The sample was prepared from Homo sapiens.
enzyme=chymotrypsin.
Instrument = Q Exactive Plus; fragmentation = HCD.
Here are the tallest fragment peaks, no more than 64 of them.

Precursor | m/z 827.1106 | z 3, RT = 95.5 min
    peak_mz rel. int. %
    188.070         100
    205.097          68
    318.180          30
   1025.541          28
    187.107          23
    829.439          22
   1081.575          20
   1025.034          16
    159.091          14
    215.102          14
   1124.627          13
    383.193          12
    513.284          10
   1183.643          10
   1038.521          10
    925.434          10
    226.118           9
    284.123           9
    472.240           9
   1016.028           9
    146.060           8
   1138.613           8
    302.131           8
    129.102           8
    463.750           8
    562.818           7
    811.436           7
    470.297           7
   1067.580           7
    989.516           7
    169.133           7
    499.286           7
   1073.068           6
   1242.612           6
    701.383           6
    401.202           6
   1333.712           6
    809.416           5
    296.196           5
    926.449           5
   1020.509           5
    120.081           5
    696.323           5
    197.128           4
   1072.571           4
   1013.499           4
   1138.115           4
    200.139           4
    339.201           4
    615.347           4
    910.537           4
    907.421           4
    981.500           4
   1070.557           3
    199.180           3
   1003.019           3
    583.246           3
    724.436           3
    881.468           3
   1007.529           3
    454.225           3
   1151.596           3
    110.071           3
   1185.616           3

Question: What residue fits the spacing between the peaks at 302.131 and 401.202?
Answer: Spacing 99.071 -> valine (V), residue mass 99.068.

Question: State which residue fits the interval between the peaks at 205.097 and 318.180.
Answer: A difference of 113.083 is observed; it matches leucine or isoleucine (L/I), residue mass 113.084.

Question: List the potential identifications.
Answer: DVSVAKTQPVVLGTASADHTALLW (prob. 99%)

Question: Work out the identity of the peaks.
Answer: Imm-H 110.071, Imm-W 159.091, internal PV-CO 169.133, a(2) 187.107, internal PV 197.128, internal AK 200.139, y(1) 205.097, b(2) 215.102, internal QP 226.118, b(3)-H2O 284.123, internal PVV 296.196, b(3) 302.131, y(2) 318.180, b(4)-H2O 383.193, b(4) 401.202, b(5)-H2O 454.225, b(9)^2 463.750, b(5) 472.240, b(10)^2 513.284, b(11)^2 562.818, b(7) 701.383, b(8)-H2O 811.436, b(8) 829.439, y(17)-NH3^2 881.468, b(20)^2 989.516, y(9) 1013.499, b(21)-H2O^2 1016.028, b(21)^2 1025.034, b(21)^2 M+1 1025.541, b(22)-H2O^2 1072.571, b(22)-NH3^2 1073.068, b(22)^2 1081.575, b(11) 1124.627, b(23)^2 1138.115, b(23)^2 M+1 1138.613, y(12) 1242.612

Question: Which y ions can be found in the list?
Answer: y1, y2, y9 and y12.